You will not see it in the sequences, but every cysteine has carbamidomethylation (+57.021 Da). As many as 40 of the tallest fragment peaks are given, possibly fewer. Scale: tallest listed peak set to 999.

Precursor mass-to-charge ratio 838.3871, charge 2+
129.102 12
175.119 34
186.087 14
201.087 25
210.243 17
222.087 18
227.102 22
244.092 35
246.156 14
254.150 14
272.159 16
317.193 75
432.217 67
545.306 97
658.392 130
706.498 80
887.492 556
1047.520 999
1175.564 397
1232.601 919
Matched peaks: y1 = 175.119 | internal-GQ = 186.087 | b2 = 201.087 | internal-DGA = 244.092 | y2 = 246.156 | y3 = 317.193 | y4 = 432.217 | y5 = 545.306 | y6 = 658.392 | y8 = 887.492 | y9 = 1047.520 | y10 = 1175.564 | y11 = 1232.601
Potential peptides:
  AEDGAGQCTQLLDAAR	almost certain, 99%
Formula: C66H110N22O27S; Monoisotopic mass: 1674.7631 Da; Precursor error: -2.1 ppm; Bonds covered: 11 of 15; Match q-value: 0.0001

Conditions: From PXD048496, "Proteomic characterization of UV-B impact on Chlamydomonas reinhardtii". The sample comes from Chlamydomonas reinhardtii. The sample: material: cells, membrane-enriched pellet; treatment: control (UV-B blocked); time: 16 h; medium: High Salt Medium. enzyme=trypsin. Run on Q Exactive HF.